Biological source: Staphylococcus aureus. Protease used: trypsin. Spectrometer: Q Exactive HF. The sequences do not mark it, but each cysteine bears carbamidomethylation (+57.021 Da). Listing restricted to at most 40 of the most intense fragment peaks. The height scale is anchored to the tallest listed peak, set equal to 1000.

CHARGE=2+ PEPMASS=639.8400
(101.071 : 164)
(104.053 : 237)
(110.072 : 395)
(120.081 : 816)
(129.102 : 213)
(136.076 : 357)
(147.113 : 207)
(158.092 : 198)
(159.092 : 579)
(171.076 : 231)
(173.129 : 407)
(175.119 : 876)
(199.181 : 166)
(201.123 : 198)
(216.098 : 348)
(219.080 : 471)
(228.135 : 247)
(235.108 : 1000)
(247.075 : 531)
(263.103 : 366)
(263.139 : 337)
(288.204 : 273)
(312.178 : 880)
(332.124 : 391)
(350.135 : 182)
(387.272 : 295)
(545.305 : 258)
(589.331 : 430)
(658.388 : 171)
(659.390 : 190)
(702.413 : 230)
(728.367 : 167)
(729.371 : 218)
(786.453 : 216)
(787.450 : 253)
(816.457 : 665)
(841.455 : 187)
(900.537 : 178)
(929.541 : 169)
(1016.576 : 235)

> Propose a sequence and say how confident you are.
DFSINISDIVR
How sure: 0.99

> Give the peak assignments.
120.081 is imm F, 158.092 is y1-NH3, 173.129 is int(SI-CO), 175.119 is y1, 201.123 is int(SI), 228.135 is int(IN), 235.108 is a2, 263.103 is b2, 332.124 is b3-H2O, 350.135 is b3, 387.272 is y3, 589.331 is y5, 702.413 is y6, 816.457 is y7, 929.541 is y8, 1016.576 is y9

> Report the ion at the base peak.
It is a2 at m/z 235.108: the first 2 residues (DF), charge 1+, minus CO.

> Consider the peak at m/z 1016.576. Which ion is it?
For m/z 1016.576, the assignment is y9: the last 9 residues (SINISDIVR), charge 1+.